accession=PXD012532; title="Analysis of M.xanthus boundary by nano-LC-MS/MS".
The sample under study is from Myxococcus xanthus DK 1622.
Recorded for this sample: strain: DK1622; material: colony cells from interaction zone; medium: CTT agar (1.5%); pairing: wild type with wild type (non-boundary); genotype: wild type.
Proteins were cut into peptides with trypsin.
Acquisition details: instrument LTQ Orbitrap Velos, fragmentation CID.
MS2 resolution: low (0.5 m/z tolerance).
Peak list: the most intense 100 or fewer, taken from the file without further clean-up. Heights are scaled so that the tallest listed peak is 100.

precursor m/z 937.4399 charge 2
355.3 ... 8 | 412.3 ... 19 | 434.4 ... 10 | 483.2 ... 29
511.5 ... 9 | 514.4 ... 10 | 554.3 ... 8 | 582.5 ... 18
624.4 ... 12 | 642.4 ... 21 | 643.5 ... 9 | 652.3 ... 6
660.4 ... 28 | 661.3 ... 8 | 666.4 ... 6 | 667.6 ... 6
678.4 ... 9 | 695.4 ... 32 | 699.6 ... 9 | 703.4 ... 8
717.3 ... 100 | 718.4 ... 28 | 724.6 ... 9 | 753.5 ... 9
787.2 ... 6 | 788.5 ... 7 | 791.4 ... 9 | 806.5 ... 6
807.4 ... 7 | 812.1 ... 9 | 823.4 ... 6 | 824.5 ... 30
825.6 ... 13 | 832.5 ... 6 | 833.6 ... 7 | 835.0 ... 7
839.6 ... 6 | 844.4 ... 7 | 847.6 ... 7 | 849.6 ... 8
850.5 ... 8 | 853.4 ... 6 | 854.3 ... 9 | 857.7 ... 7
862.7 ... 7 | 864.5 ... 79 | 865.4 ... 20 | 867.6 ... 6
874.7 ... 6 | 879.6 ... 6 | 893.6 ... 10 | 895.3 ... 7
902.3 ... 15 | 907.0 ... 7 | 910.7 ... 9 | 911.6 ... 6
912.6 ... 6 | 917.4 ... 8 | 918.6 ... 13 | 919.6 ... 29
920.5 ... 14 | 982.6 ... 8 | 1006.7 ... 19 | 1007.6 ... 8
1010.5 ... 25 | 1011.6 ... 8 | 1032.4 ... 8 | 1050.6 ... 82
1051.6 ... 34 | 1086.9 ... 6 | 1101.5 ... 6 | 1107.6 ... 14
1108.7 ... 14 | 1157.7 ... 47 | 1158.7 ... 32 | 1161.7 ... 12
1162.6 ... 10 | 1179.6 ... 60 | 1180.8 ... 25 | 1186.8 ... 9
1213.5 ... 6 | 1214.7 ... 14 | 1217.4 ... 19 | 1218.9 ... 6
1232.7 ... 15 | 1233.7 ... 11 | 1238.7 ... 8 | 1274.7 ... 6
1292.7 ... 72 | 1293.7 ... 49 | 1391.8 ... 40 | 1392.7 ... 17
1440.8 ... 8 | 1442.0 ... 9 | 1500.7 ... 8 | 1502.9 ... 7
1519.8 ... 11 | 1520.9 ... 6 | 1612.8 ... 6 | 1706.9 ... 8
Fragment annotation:
434.4 y4+
660.4 y6+ +PE
717.3 y7+ +G
864.5 y8+ +F
1050.6 y9+ +W
1179.6 y10+ +E
1292.7 y11+ +L
1391.8 y12+ +V
1519.8 y13+ +Q
853.4 y14++ +W
902.3 y15++ +P
355.3 b3+ +APW
483.2 b4+ +Q
582.5 b5+ +V
695.4 b6+ +L
824.5 b7+ +E
1010.5 b8+ +W
1157.7 b9+ +F
1214.7 b10+ +G
1440.8 b12+ +PE
1612.8 b14+ +GD
642.4 y6-H2O+
1032.4 y9-H2O+
1274.7 y11-H2O+
678.4 b6-NH3+
806.5 b7-H2O+
807.4 b7-NH3+
554.3 a5+
982.6 a8+
643.5 y6-H2O+ iso1
661.3 y6+ iso1
718.4 y7+ iso1
825.6 b7+ iso1
865.4 y8+ iso1
1011.6 b8+ iso1
1051.6 y9+ iso1
1158.7 b9+ iso1
1180.8 y10+ iso1
1293.7 y11+ iso1
1392.7 y12+ iso1
1442.0 b12+ iso1
1520.9 y13+ iso1
Sequence: APWQVLEWFGPEGDDK, firm
Molecular formula: C88H120N20O26
Calculated monoisotopic mass: 1872.8683 Da
Mass error: -1.6 ppm
Matched intensity: 66%
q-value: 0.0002
Protein match: 5'-nucleotidase family protein (MXAN_2661, Q1D8Z3)
Location: 268-283
Taxon: Myxococcus xanthus
Precursor neutral mass: 1872.865 Da
Order taken from the database: P11-E12, G13-D14, D15-K16